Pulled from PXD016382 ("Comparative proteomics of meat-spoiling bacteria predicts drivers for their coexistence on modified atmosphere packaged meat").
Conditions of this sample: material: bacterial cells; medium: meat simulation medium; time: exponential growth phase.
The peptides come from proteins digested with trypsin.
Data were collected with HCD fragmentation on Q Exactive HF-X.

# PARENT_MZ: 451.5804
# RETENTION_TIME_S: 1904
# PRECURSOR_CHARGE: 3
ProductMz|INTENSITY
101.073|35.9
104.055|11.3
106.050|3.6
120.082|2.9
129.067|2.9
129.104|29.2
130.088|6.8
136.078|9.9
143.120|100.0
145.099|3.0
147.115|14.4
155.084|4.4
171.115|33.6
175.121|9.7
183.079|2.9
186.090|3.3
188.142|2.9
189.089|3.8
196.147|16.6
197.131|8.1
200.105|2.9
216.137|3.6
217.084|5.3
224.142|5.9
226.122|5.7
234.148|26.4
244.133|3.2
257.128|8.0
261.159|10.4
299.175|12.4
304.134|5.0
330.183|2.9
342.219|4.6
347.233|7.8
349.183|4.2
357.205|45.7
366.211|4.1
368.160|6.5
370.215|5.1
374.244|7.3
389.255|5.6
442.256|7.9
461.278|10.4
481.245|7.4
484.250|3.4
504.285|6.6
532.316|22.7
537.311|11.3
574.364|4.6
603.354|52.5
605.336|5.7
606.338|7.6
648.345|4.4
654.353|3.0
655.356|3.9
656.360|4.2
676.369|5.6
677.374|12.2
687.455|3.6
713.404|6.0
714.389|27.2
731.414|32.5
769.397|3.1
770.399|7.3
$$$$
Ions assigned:
129.104: y1-18
130.088: y1-17
136.078: Imm-Y
147.115: y1
244.133: y2-17
261.159: y2
374.244: y3
537.311: y4
648.345: y5-17
Peptide call: IKTDETQYLNK (prob. 90%)
Modified residues: none | Precursor error: +15.5 ppm | Observed mass: 1351.719 Da